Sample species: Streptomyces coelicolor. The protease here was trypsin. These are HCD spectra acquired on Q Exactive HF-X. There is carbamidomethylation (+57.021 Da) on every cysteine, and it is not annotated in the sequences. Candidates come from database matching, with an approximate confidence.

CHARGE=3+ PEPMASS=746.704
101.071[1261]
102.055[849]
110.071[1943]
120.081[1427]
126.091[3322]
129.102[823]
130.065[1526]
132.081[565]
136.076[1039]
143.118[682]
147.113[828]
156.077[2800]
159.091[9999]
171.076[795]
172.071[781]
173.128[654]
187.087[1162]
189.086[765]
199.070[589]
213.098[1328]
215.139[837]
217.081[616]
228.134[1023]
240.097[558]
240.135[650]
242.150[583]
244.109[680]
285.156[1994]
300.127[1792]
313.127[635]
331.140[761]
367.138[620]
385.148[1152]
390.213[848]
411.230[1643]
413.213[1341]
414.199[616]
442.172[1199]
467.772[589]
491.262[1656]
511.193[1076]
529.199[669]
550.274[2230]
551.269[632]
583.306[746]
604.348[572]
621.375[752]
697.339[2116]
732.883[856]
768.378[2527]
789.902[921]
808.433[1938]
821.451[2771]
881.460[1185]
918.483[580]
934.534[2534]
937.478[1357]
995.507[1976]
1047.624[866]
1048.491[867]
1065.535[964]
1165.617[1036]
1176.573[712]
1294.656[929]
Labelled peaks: 159.091 (imm. W), 126.091 (imm. K(ac)-NH3), 156.077 (y1), 768.378 (y7), 550.274 (y5), 697.339 (y6), 285.156 (K(+42.01)N internal), 995.507 (y9), 110.071 (imm. H), 300.127 (y3), 120.081 (imm. F), 413.213 (y4), 213.098 (y2), 442.172 (b4-H2O), 881.460 (y8), 385.148 (b3-H2O), 1165.617 (y10), 228.134 (IN internal), 1294.656 (y11), 789.902 (y14++), 732.883 (y13++), 102.055 (a1), 172.071 (NG internal), 189.086 (a2), 331.140 (SWG internal), 583.306 (y10++), 143.118 (imm. K(ac)), 244.109 (WG internal), 529.199 (b5-H2O), 313.127 (SWG-H2O internal), 217.081 (b2), 414.199 (EK(+42.01)N internal), 199.070 (b2-H2O), 918.483 (y17++)
Suggested sequence: ESWGSINGLEK(+42.01)NLAFHLSGH (prob. 99%)
Mods: acetylation on K11; Formula: C100H148N28O31; Theoretical neutral mass: 2237.0865 Da; Explained intensity: 62%; Backbone bonds with an ion: 15 of 19; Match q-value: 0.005; Source protein: Superoxide dismutase (sodF2, Q7AKR0); Position in protein: 54-73; Species: Streptomyces coelicolor; Termini: one end was not made by the enzyme